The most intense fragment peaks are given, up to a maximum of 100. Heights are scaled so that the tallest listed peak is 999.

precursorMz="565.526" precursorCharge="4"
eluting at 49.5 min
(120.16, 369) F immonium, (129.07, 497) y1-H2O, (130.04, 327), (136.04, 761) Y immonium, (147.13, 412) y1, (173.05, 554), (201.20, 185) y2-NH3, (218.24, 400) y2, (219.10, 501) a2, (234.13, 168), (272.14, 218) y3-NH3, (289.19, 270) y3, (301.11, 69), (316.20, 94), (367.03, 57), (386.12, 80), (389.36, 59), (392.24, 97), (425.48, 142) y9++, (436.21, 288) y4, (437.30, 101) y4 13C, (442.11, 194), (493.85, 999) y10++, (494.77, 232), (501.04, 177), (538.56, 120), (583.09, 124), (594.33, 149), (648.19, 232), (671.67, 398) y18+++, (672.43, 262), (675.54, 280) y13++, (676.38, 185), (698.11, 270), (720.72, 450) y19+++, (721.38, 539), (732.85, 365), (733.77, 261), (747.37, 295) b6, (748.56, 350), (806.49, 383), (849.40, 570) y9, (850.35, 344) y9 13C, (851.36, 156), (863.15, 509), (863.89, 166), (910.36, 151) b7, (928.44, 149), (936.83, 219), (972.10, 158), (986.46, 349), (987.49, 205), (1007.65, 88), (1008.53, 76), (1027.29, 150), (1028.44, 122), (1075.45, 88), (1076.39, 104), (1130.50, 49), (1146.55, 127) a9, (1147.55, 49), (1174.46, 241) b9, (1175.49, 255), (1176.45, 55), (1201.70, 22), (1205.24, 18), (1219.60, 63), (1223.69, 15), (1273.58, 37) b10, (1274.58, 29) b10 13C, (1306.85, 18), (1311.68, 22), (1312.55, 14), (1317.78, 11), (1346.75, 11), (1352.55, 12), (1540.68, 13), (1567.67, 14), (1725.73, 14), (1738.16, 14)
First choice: VFDRNDYYTVHGGDALFAAK
Posterior probability: 0.99
Mods: none; Calculated monoisotopic mass: 2258.0756 Da; Share of listed intensity explained: 49%; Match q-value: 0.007; Observed mass: 2258.075 Da; Stretches of unproven order: D3-D6, Y8-T9, G12-L16

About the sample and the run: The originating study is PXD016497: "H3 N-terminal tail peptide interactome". Material from Xenopus laevis was analysed. Experimental condition: material: egg extract; extract: biotinylated H3.3 N-terminal tail peptide pull-down, streptavidin beads. The protease here was trypsin. MS instrument: Orbitrap Fusion | fragmentation: HCD. Expect fragment mass errors of up to 0.5 m/z.